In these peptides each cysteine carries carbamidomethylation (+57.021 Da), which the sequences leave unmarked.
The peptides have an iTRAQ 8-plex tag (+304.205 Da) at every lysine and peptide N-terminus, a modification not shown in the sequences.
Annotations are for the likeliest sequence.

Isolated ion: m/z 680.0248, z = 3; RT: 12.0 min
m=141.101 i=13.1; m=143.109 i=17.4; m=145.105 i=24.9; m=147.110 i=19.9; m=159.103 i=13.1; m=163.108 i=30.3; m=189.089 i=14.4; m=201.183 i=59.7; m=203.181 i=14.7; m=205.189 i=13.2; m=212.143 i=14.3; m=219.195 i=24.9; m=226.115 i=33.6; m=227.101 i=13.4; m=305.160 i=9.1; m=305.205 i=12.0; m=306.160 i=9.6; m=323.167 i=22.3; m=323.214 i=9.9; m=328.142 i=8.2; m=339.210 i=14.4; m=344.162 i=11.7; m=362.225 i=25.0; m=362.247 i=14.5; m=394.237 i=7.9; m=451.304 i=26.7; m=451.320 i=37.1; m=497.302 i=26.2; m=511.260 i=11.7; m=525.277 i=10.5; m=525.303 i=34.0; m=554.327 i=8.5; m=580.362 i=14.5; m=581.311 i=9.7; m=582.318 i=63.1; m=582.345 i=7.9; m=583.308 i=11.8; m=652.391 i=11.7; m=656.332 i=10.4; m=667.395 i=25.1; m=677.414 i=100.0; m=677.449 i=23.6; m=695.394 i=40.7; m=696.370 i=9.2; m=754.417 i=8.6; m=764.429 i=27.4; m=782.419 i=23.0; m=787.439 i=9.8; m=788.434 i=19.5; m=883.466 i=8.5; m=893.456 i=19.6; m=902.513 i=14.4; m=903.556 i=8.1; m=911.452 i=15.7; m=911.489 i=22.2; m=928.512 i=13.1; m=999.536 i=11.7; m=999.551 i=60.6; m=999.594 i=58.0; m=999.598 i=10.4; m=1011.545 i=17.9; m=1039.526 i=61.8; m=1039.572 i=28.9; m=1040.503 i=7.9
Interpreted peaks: 451.320 y(1) +K, 580.362 y(2) +E, 677.414 y(3) +P, 339.210 y(3)^2, 902.513 y(5) +PQ, 999.594 y(6) +P, 525.303 b(2) +GY, 582.318 b(3) +G, 695.394 b(4) +L, 782.419 b(5) +S, 911.489 b(6) +E, 1039.526 b(7) +Q, 788.434 y(4)-17, 394.237 y(4)-18^2, 764.429 b(5)-18, 893.456 b(6)-18, 497.302 a(2), 554.327 a(3), 1011.545 a(7), 227.101 int. PE
Proposed peptide: GYGLSEQPPQPEK (confident, 99%)
Chemical formula: C77[13C]14H144N22[15N]2O28 | Precursor mass error: -22.9 ppm | Share of listed intensity explained: 45% | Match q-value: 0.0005 | Observed mass: 2037.053 Da

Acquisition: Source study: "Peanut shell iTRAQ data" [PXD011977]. The specimen is from Arachis hypogaea. Conditions of this sample: run type: fraction series; material: shell; extract: high-pH reversed-phase peptide fraction; itraq channels: mixed treatment conditions. Protease for the digest: trypsin. Measured on TripleTOF 5600.